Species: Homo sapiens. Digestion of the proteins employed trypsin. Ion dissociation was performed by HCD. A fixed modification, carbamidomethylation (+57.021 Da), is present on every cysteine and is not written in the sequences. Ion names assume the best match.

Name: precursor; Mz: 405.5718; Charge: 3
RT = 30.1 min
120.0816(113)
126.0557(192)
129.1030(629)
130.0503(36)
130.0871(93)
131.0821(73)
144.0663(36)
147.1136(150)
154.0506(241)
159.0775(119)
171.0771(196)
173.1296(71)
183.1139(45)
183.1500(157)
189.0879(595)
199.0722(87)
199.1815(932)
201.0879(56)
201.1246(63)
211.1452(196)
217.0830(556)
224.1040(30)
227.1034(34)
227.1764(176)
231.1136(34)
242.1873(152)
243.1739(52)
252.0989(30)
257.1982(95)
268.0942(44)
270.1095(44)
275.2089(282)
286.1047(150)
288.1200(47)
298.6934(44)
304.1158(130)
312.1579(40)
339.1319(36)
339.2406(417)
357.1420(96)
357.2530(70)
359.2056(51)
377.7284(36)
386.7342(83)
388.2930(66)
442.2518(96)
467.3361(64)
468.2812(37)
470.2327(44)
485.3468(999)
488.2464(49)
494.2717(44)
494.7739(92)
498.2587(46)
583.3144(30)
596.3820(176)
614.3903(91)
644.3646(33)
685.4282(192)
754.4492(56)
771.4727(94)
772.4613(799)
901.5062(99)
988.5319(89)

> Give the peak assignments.
129.1030 y1-H2O
130.0871 y1-NH3
131.0821 internal-SA-CO
147.1136 y1
159.0775 internal-SA
173.1296 internal-LS-CO
183.1139 internal-LS-H2O
183.1500 internal-PL-CO
189.0879 internal-SE-CO
199.0722 internal-SE-H2O
199.1815 a2
201.0879 internal-AQ[Deamidated]
201.1246 internal-LS
211.1452 internal-PL
217.0830 internal-SE
227.1034 internal-Q[Deamidated]P
227.1764 b2
242.1873 internal-LK
243.1739 y4(2+)
257.1982 y2-H2O
270.1095 internal-ESA-H2O
275.2089 y2
286.1047 internal-SES-H2O
288.1200 internal-ESA
304.1158 internal-SES
339.2406 internal-PLK
377.7284 y7-H2O(2+)
386.7342 y7(2+)
388.2930 y3
442.2518 y8-H2O(2+)
467.3361 y4-H2O
468.2812 internal-Q[Deamidated]PLK
485.3468 y4
494.7739 y9(2+)
583.3144 b6-H2O
614.3903 y5
685.4282 y6
754.4492 y7-H2O
772.4613 y7
901.5062 y8
988.5319 y9

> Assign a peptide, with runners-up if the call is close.
LLSESAQ[Deamidated]PLKK (99%)

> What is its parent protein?
Thioredoxin-related transmembrane protein 1 (TMX1, Q9H3N1), residues 224 to 234.

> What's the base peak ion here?
m/z 485.3468 is assigned as y4, that is, the last 4 residues (PLKK), charge 1+.

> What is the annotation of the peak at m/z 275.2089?
The signal at m/z 275.2089 is annotated y2: the last 2 residues (KK), charge 1+.

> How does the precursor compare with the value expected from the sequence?
Calculated m/z: 405.5712; error: +1.5 ppm.